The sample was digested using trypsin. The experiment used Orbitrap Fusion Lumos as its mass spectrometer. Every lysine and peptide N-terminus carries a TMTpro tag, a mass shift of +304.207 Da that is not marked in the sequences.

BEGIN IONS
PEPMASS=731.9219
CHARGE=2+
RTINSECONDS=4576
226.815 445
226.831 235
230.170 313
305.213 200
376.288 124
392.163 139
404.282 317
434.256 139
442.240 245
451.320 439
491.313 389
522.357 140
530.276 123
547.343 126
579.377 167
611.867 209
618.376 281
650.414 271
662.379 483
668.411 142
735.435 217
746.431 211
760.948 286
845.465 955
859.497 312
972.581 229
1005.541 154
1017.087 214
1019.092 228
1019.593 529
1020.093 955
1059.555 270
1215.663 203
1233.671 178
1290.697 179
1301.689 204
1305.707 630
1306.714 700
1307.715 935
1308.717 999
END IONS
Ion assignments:
* 845.465 = y8+
* 1059.555 = y10+ +VD
* 530.276 = y10++
* 404.282 = b1+ +V
* 618.376 = b3+ +VD
* 746.431 = b5+ +GA
* 1005.541 = b7+ +MQ
* 376.288 = a1+
* 305.213 = cleaved tag
Peptide candidates:
- VVDGAMQIIGR (good, 90%)
Modified residues: only the fixed ones | Chemical formula: C57[13C]7H112N16[15N]2O18S | Monoisotopic mass: 1461.8298 Da | Precursor mass error: -0.4 ppm | Bond coverage: 4 of 10 | Measured neutral mass: 1461.829 Da